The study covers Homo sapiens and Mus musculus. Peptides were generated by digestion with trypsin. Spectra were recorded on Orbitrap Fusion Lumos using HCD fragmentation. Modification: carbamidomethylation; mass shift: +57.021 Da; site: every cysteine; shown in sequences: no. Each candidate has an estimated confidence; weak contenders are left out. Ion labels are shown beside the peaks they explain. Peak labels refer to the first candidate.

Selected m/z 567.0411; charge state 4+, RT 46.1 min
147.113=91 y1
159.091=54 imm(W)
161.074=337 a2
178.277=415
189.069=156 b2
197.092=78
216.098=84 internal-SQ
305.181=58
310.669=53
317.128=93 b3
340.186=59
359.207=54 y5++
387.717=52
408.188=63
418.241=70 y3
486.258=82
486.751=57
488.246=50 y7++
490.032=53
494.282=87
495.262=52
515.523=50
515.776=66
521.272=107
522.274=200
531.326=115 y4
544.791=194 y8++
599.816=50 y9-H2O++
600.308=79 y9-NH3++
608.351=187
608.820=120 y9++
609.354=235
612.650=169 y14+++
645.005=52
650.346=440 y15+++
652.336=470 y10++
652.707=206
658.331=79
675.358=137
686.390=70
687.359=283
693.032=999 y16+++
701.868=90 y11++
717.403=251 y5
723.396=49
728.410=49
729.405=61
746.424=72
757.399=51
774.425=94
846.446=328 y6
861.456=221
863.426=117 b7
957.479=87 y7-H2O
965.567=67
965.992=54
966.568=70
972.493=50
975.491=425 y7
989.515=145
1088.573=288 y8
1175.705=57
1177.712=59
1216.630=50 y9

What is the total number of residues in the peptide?
Residue count: 18.

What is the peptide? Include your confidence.
  GMQIRYNVSQLEEWLRDK (firm, 99%)